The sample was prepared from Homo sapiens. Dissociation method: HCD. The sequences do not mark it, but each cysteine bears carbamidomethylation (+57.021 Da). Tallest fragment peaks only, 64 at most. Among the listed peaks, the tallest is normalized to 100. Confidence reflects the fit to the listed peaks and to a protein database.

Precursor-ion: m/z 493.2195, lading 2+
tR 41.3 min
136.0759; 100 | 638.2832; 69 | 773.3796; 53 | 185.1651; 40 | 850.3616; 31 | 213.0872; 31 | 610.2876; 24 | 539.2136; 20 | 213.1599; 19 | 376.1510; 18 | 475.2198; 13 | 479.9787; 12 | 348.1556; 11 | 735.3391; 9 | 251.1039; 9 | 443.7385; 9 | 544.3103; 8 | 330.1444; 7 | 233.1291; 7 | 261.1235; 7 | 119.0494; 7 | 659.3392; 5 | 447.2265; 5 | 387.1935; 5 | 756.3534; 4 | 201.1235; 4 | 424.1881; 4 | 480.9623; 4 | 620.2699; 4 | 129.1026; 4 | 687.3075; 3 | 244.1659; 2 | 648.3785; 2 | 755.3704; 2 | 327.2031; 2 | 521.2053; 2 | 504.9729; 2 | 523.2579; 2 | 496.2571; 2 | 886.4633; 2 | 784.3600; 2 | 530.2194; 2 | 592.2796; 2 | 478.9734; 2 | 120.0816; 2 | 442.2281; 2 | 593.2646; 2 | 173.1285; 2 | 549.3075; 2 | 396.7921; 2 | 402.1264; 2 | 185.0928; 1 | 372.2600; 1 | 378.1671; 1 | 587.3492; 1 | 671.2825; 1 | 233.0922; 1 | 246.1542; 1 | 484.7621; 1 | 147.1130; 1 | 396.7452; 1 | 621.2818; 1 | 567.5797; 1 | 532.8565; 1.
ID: N[Deamidated]PYADYNK, probability 0.70
Neutral mass: 984.424 Da
Peaks accounted for: 136.08: Imm-Y; 213.09: b2; 610.29: y5; 376.15: b3; 348.16: a3; 261.12: y4-H2O^2; 129.10: y1-H2O; 592.28: y5-H2O; 593.26: y5-NH3; 185.09: a2; 378.17: y6-H2O^2; 147.11: y1